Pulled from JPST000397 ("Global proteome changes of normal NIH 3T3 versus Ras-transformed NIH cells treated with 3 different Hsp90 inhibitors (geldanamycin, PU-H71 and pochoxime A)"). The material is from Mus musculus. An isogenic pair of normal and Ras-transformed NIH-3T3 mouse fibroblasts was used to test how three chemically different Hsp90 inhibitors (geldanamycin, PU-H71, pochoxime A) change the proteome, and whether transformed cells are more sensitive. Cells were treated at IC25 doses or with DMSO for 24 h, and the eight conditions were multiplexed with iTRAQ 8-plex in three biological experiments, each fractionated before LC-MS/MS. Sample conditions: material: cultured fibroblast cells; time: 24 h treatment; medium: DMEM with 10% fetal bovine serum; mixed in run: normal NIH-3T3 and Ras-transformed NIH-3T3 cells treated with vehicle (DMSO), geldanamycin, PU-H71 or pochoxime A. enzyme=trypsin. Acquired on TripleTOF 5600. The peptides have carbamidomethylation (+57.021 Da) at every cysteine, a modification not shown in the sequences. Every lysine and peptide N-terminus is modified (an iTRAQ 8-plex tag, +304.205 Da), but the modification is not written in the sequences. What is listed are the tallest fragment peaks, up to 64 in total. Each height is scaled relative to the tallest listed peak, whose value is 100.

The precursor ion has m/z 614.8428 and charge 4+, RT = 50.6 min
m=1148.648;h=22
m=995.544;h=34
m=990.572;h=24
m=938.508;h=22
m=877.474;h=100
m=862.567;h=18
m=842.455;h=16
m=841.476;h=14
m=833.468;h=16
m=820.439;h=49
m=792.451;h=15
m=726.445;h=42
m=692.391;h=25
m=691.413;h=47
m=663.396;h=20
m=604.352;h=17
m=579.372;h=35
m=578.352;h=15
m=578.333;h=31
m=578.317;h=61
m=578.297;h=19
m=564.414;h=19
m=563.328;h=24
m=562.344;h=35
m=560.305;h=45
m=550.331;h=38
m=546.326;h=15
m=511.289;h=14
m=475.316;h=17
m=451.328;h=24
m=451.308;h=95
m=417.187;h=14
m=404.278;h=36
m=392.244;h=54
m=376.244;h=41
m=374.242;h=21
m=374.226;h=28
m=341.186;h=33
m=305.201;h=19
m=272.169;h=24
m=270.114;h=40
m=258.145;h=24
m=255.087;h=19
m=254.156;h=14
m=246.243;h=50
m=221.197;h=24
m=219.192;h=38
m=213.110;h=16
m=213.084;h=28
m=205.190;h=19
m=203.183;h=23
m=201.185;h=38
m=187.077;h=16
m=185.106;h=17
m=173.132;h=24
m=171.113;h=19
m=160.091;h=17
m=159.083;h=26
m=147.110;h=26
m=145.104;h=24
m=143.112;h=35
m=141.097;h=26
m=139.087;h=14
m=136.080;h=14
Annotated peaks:
y2: 579.372
y3: 726.445
y4: 841.476
y5: 938.508
y6: 995.544
b1: 392.244
b2: 578.317
b3: 691.413
b4: 820.439
b5: 877.474
b6: 990.572
b8: 1148.648
y2-NH3: 562.344
b2-H2O: 560.305
a2: 550.331
a4: 792.451
int GLS: 258.145
Possible sequences:
1. SWIEGLTGLSIGPDFQK (99%)
Modifications: only the fixed ones; Elemental formula: C99[13C]14H178N26[15N]2O32; Calculated monoisotopic mass: 2455.3572 Da; Error: -6.2 ppm; Share of listed intensity explained: 36%; Bonds covered: 12 of 16; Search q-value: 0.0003; Source protein: Calponin-2 (Cnn2, Q08093); Position in protein: 36-52; Organism: Mus musculus; Neutral mass: 2455.342 Da